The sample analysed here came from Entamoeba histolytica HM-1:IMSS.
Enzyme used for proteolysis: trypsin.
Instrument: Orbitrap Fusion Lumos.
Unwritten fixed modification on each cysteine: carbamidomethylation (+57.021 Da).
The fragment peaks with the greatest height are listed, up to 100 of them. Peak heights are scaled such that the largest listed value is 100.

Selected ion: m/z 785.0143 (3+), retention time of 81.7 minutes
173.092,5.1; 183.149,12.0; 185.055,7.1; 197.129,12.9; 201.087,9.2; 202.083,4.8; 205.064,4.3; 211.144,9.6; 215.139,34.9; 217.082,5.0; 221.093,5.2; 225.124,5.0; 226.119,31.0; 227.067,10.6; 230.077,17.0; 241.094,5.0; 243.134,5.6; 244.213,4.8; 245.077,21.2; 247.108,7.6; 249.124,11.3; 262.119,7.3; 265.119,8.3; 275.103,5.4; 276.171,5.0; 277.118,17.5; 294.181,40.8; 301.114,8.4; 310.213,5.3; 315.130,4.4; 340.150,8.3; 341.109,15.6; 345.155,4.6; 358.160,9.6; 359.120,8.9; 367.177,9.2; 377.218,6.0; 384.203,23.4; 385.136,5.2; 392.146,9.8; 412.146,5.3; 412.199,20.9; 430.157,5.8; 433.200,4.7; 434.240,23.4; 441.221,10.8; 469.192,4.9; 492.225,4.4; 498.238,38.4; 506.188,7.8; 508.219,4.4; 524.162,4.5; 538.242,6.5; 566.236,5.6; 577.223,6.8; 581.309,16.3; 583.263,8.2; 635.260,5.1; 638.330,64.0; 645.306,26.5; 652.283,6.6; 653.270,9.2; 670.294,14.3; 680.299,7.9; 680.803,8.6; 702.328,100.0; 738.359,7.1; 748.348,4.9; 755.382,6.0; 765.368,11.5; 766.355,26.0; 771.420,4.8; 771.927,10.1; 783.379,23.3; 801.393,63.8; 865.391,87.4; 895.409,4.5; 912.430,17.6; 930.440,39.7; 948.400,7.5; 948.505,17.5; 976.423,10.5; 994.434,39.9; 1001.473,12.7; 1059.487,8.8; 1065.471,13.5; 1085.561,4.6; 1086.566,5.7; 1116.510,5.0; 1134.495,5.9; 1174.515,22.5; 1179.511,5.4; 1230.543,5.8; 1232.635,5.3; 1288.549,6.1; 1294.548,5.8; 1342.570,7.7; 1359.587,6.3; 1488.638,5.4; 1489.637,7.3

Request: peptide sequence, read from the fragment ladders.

With m/z 785.0143 and charge 3+, the precursor has a neutral mass of 2352.021 Da.

y-ion ladder, read starting at the C-terminus, from H2O plus a proton (19.018):
y2 294.181: +275.163 = possibly F + K (order not shown)
y3 441.221: +147.040 = M(+15.99)
y4 498.238: +57.017 = G
y5 645.306: +147.068 = F
y6 702.328: +57.022 = G
y7 865.391: +163.063 = Y
y8 994.434: +129.043 = E
y9 1065.471: +71.037 = A
y10 1179.511: +114.040 = N
y11 1294.548: +115.037 = D
Subtracting the last y ion from MH+: 1058.48 = a gap, not read here

b series, read from the N-terminus, starting from a proton (1.007):
b 226.119: +225.112 = possibly P + Q (order not shown)
b 412.199: +186.080 = W
b 583.263: +171.064 = possibly G + N (order not shown)
b 670.294: +87.031 = S
b 783.379: +113.085 = L/I
b 930.440: +147.061 = F
b 1059.487: +129.047 = E
b 1174.515: +115.028 = D
b 1288.549: +114.034 = N
b 1359.587: +71.038 = A
b 1488.638: +129.051 = E

That gives <225.112>W<171.064>SLFEDNAEYGFGM(ox)<275.163>; these steps do not settle the rest. Read L as L or I.

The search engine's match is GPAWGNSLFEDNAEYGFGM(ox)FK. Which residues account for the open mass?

GPA weighs 225.111, for the gap of 225.112.
GN weighs 171.064, for the gap of 171.064.
FK weighs 275.163, for the gap of 275.163.
The peptide's calculated mass is 2352.016 Da.

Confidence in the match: 99%
Matched peaks: internal-AE-CO at 173.09; internal-AE at 201.09; internal-NS at 202.08; internal-GM(ox) at 205.06; internal-ED-CO at 217.08; internal-YG at 221.09; b3 at 226.12; internal-ED-H2O at 227.07; internal-DN at 230.08; internal-ED at 245.08; internal-FE-CO at 249.12; internal-GFG at 262.12; y2-H2O at 276.17; internal-FE at 277.12; y2 at 294.18; internal-DNA at 301.11; internal-NAE at 315.13; internal-EDN-H2O at 341.11; internal-EDN at 359.12; y3-CH4SO at 377.22; a4 at 384.20; internal-FED at 392.15; b4 at 412.20; internal-EDNA at 430.16; y7++ at 433.20; y4-CH4SO at 434.24; y3 at 441.22; y4 at 498.24; internal-FEDN at 506.19; b6-NH3 at 566.24; y5-CH4SO at 581.31; b6 at 583.26; y6-CH4SO at 638.33; y5 at 645.31; b7-H2O at 652.28; b7-NH3 at 653.27; b7 at 670.29; y6 at 702.33; a8 at 755.38; b8-H2O at 765.37; b8-NH3 at 766.36; b8 at 783.38; y7-CH4SO at 801.39; y7 at 865.39; b9-H2O at 912.43; b9 at 930.44; y8-H2O at 976.42; y8 at 994.43; y9-CH4SO at 1001.47; b10 at 1059.49; y9 at 1065.47; b11 at 1174.52; y10 at 1179.51; y11-CH4SO at 1230.54; b12 at 1288.55; y11 at 1294.55; b13-NH3 at 1342.57; b13 at 1359.59; b14 at 1488.64; b14 M+1 at 1489.64
Another precursor seems to contribute: EIDEILKENDEYTPLVFHPIEVTDFK/4 at m/z 784.15, with b2 at 243.13; b3 at 358.16; y8 at 948.51; y9 at 1085.56; y10 at 1232.64